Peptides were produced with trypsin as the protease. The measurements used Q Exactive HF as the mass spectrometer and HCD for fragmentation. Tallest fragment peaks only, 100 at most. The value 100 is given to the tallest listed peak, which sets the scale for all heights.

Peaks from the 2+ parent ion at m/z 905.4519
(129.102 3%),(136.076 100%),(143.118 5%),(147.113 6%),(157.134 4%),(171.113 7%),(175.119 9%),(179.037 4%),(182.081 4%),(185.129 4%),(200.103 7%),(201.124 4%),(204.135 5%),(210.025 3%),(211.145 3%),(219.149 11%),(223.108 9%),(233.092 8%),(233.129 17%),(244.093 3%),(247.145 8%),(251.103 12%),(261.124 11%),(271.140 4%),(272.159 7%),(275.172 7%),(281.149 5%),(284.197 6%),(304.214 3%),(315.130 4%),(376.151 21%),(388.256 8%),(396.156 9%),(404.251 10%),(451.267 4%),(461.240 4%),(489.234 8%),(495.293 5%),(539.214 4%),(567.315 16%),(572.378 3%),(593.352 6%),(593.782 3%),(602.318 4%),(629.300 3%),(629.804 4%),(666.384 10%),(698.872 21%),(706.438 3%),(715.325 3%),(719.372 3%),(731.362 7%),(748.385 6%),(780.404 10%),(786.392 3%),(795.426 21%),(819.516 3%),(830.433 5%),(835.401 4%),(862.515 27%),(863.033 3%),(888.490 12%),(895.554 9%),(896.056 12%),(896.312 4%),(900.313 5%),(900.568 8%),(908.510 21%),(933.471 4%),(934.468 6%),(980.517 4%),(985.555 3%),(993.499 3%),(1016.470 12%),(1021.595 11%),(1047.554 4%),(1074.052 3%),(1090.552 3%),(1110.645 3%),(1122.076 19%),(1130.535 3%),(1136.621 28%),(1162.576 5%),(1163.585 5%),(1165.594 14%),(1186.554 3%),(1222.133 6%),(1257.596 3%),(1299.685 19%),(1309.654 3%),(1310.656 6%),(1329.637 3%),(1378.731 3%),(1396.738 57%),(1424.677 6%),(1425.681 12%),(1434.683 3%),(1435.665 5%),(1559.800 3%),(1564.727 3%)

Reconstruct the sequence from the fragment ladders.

Given a precursor m/z of 905.4519 and a charge of 2+, the neutral mass equals 1808.889 Da.

Reading from the C-terminal end, the y series starts at water plus a proton (19.018):
y1 147.113: +128.095 = K
y ion 404.251: +257.138 = possibly E + K, or R + T (order not shown)
y ion 567.315: +163.064 = Y
y ion 666.384: +99.069 = V
y ion 795.426: +129.042 = E
y ion 908.510: +113.084 = L/I
y ion 1021.595: +113.085 = L/I
y ion 1136.621: +115.026 = D
y ion 1299.685: +163.064 = Y
y ion 1396.738: +97.053 = P
y ion 1559.800: +163.062 = Y
Mass difference, last y ion to MH+: 250.10 = possibly S + Y (order not shown)

What the steps support is <250.10>YPYDLLEVY<257.138>K; they leave the rest open. Read L as L or I.

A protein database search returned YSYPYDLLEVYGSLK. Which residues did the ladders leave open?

250.10 = YS (calculated 250.095)
257.138 = GSL (calculated 257.138)
The whole peptide comes to 1808.887 Da, against 1808.889 measured.

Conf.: 99%
Explained peaks: 136.076 [immonium Y] | 1396.738 [y12] | 1136.621 [y10] | 698.872 [y12^2] | 908.510 [y8] | 376.151 [int PYD] | 795.426 [y7] | 1299.685 [y11] | 233.129 [int YP-CO] | 567.315 [y5] | 251.103 [b2] | 1021.595 [y9] | 261.124 [int YP] | 780.404 [y13^2] | 666.384 [y6] | 404.251 [y4] | 223.108 [a2] | 396.156 [b3-H2O] | 489.234 [int PYDL] | 233.092 [b2-H2O] | 731.362 [int PYDLLE] | 147.113 [y1] | 602.318 [int PYDLL] | 539.214 [int YPYD] | 201.124 [int SL] | 1378.731 [y12-H2O] | 1559.800 [y13] | 129.102 [y1-H2O]